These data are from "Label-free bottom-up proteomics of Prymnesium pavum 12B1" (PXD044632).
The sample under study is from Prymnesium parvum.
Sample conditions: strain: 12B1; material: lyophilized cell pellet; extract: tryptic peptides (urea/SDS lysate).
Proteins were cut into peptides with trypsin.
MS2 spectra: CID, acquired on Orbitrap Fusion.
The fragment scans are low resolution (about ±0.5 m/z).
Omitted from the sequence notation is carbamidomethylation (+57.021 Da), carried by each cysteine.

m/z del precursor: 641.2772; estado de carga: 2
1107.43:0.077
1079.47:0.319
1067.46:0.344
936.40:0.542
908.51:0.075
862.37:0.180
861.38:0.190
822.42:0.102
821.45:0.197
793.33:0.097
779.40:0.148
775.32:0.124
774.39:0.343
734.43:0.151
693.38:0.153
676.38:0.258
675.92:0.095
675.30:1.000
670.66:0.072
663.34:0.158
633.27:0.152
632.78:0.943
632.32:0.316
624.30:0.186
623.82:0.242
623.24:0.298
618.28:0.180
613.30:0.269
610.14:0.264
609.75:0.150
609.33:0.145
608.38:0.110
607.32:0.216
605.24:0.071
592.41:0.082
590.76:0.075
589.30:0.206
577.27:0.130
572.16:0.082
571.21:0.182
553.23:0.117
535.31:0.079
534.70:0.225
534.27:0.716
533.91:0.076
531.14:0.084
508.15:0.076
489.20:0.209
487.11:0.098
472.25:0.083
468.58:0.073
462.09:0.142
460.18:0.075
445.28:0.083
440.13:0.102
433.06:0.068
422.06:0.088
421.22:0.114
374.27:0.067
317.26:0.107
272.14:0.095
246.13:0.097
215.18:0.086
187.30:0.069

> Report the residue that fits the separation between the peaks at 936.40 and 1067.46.
The gap is 131.06, which matches methionine (M), residue mass 131.04.

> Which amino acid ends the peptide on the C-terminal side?
Arginine, R.

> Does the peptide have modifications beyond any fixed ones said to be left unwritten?
Yes. Present: oxidation on M6.

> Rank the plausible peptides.
TIMNEM[Oxidation]NDAAR - 99%

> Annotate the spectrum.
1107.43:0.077 b10+
1079.47:0.319 none
1067.46:0.344 y9+
936.40:0.542 y8+
908.51:0.075 none
862.37:0.180 none
861.38:0.190 none
822.42:0.102 none
821.45:0.197 none
793.33:0.097 none
779.40:0.148 none
775.32:0.124 none
774.39:0.343 none
734.43:0.151 none
693.38:0.153 y6+
676.38:0.258 none
675.92:0.095 none
675.30:1.000 none
670.66:0.072 none
663.34:0.158 none
633.27:0.152 none
632.78:0.943 none
632.32:0.316 precursor-H2O++
624.30:0.186 none
623.82:0.242 none
623.24:0.298 none
618.28:0.180 none
613.30:0.269 none
610.14:0.264 none
609.75:0.150 none
609.33:0.145 none
608.38:0.110 none
607.32:0.216 none
605.24:0.071 none
592.41:0.082 none
590.76:0.075 y10++
589.30:0.206 b5+
577.27:0.130 none
572.16:0.082 b5-H2O+ 13C
571.21:0.182 b5-H2O+
553.23:0.117 none
535.31:0.079 none
534.70:0.225 none
534.27:0.716 y9++
533.91:0.076 none
531.14:0.084 none
508.15:0.076 none
489.20:0.209 none
487.11:0.098 none
472.25:0.083 none
468.58:0.073 y8++
462.09:0.142 none
460.18:0.075 b4+
445.28:0.083 none
440.13:0.102 none
433.06:0.068 none
422.06:0.088 none
421.22:0.114 none
374.27:0.067 none
317.26:0.107 y3+
272.14:0.095 none
246.13:0.097 y2+
215.18:0.086 b2+
187.30:0.069 a2+